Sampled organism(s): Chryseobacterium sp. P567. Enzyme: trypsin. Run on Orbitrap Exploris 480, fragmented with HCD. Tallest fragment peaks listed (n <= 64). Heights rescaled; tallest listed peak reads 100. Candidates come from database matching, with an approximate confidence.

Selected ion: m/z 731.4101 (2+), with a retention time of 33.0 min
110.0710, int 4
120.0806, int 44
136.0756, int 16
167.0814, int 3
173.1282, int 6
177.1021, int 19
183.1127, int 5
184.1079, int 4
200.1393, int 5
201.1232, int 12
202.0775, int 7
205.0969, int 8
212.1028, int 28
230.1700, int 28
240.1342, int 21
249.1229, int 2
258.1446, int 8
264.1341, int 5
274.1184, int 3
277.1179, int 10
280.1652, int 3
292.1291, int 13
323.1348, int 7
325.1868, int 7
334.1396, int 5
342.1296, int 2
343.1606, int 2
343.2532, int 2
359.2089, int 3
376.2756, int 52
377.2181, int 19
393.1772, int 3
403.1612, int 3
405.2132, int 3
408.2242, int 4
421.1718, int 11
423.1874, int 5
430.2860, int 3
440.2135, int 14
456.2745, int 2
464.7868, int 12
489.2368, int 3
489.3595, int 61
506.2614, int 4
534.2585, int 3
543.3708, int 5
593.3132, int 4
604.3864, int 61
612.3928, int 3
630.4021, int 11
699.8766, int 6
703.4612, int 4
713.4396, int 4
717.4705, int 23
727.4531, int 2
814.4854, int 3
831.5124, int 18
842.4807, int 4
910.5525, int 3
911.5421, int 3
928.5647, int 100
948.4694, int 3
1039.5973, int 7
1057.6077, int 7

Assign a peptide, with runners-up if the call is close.
LSGFEPNIDIK[+229.1629] - 99%

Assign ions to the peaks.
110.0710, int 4 ?
120.0806, int 44 imm(F)
136.0756, int 16 ?
167.0814, int 3 ?
173.1282, int 6 a_2
177.1021, int 19 int. GF-CO
183.1127, int 5 b_2-H2O
184.1079, int 4 int. PN-CO
200.1393, int 5 ?
201.1232, int 12 b_2
202.0775, int 7 ?
205.0969, int 8 int. GF
212.1028, int 28 int. PN
230.1700, int 28 cleaved tag
240.1342, int 21 b_3-H2O
249.1229, int 2 int. FE-CO
258.1446, int 8 b_3
264.1341, int 5 ?
274.1184, int 3 int. SGF-H2O
277.1179, int 10 int. FE
280.1652, int 3 ?
292.1291, int 13 int. SGF
323.1348, int 7 ?
325.1868, int 7 int. PNI
334.1396, int 5 int. GFE
342.1296, int 2 ?
343.1606, int 2 int. NID
343.2532, int 2 ?
359.2089, int 3 ?
376.2756, int 52 y_1
377.2181, int 19 a_4
393.1772, int 3 ?
403.1612, int 3 ?
405.2132, int 3 b_4
408.2242, int 4 ?
421.1718, int 11 int. SGFE
423.1874, int 5 ?
430.2860, int 3 ?
440.2135, int 14 int. PNID
456.2745, int 2 y_6-NH3(2+)
464.7868, int 12 y_6(2+)
489.2368, int 3 ?
489.3595, int 61 y_2
506.2614, int 4 a_5
534.2585, int 3 b_5
543.3708, int 5 ?
593.3132, int 4 ?
604.3864, int 61 y_3
612.3928, int 3 ?
630.4021, int 11 ?
699.8766, int 6 ?
703.4612, int 4 ?
713.4396, int 4 ?
717.4705, int 23 y_4
727.4531, int 2 ?
814.4854, int 3 y_5-NH3
831.5124, int 18 y_5
842.4807, int 4 ?
910.5525, int 3 y_6-H2O
911.5421, int 3 y_6-NH3
928.5647, int 100 y_6
948.4694, int 3 ?
1039.5973, int 7 y_7-H2O
1057.6077, int 7 y_7

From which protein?
Capsule biosynthesis protein CapD (AOB46_18005, A0A0N0ZSX2, Chryseobacterium indologenes), residues 546 to 556 (other genes whose proteins hold it: 4).

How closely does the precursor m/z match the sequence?
Against the calculated m/z of 731.4112, the error is -1.5 ppm.

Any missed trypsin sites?
The peptide contains none.

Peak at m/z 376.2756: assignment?
m/z 376.2756: y_1, the last residue (K), charge 1+.